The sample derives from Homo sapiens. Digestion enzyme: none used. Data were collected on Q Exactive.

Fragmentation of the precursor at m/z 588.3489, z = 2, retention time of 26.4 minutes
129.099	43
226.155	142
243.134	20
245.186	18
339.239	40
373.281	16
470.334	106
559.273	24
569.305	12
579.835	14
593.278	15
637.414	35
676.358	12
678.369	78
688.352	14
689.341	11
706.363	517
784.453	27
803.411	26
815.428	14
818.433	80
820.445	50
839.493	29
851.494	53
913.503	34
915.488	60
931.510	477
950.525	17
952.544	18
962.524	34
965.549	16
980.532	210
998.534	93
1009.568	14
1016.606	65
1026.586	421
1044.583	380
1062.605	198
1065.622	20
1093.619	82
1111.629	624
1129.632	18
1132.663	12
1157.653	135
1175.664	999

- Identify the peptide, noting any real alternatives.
  LPDRSHPKLL - very high

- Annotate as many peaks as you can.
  {"245.186": "y2", "373.281": "y3", "470.334": "y4", "965.549": "y8", "1062.605": "y9", "569.305": "b5", "706.363": "b6", "803.411": "b7", "931.510": "b8", "1044.583": "b9", "688.352": "b6-H2O", "689.341": "b6-NH3", "913.503": "b8-H2O", "1026.586": "b9-H2O", "678.369": "a6", "1016.606": "a9", "579.835": "prec-NH3(2+)", "226.155": "internal-PK", "339.239": "internal-PKL", "593.278": "internal-PDRSH"}